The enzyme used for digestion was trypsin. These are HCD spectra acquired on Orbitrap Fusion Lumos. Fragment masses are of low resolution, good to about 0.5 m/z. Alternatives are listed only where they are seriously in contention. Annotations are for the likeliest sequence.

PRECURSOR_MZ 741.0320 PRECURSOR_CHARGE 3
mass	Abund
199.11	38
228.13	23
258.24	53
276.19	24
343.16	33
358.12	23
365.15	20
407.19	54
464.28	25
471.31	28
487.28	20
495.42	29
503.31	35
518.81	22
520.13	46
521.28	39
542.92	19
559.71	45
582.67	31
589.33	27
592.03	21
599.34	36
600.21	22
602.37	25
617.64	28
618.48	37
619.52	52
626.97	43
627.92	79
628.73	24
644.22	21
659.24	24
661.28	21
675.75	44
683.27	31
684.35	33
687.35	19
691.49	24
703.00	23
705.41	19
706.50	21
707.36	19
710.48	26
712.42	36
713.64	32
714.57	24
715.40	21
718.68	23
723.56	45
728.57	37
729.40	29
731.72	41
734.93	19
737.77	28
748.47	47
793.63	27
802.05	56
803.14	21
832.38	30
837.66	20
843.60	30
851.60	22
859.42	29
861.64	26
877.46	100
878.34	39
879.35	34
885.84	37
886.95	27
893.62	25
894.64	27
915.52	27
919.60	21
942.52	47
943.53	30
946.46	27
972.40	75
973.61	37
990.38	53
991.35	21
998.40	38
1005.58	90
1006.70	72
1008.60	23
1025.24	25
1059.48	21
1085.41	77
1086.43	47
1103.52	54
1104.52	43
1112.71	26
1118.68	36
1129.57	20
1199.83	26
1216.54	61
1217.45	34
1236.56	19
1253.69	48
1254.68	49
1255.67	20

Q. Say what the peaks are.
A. y2 +EK at 276.19; y3 +M at 407.19; y6 +EVI at 748.47; y7 +E at 877.46; y8 +K at 1005.58; y9 +I at 1118.68; y9++ at 559.71; y12+++ +GTI at 464.28; y15++ +HNE at 885.84; y16++ +N at 942.52; y17+++ +Y at 683.27; b5 at 589.33; b7 +NE at 832.38; b9 +GT at 990.38; b10 +I at 1103.52; b11 +I at 1216.54; b14++ +KEE at 802.05; b15++ +V at 851.60; y5-NH3 at 602.37; y7-H2O at 859.42; y8++ or y4-NH3 at 503.31; y7 isotope at 878.34; b9 isotope at 991.35; y8 isotope at 1006.70; b10 isotope at 1104.52; b11 isotope at 1217.45

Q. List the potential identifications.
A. SSYNHNEGTIIKEEVIMEK
ID confidence: 99%

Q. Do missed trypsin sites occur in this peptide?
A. 1, namely after K12.

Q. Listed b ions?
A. b5, b7, b9, b10, b11, b14 and b15.

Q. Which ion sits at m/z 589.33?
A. Ion b5 is the peak at m/z 589.33: the first 5 residues (SSYNH), charge 1+.

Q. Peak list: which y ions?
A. y2, y3, y6, y7, y8, y9, y12, y15, y16 and y17.